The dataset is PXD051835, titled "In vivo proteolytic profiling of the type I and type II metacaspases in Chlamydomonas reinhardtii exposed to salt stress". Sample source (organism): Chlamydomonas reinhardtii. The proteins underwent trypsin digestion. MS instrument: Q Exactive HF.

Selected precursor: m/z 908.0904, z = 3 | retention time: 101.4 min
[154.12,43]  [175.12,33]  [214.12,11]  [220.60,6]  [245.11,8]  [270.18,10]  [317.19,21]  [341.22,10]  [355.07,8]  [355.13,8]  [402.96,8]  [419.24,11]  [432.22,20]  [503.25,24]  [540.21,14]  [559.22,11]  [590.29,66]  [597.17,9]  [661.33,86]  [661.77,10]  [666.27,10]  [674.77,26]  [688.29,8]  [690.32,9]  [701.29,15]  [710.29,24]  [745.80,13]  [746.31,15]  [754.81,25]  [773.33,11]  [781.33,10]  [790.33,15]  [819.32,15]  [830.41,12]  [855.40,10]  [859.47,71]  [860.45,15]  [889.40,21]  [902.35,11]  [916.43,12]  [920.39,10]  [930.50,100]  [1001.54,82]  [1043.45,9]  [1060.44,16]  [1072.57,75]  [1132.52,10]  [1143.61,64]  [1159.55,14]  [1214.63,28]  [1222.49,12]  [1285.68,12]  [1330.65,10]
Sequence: SGGGGGGGASSSTGTGSGSAAAAAAAK(+70.04)ASADAAR (tentative, 40%)
Peak assignments:
  175.12 y1
  214.12 internal AAA
  270.18 internal AK(+70.04)
  317.19 y3
  341.22 internal AAK(+70.04)
  355.13 b6-H2O
  432.22 y4
  503.25 y5
  540.21 b9-H2O
  590.29 y6
  661.33 y7
  819.32 b12
  859.47 y8
  902.35 b13-H2O
  930.50 y9
  1001.54 y10
  1060.44 b15-H2O
  1072.57 y11
  1143.61 y12
  1222.49 b17
  1285.68 y14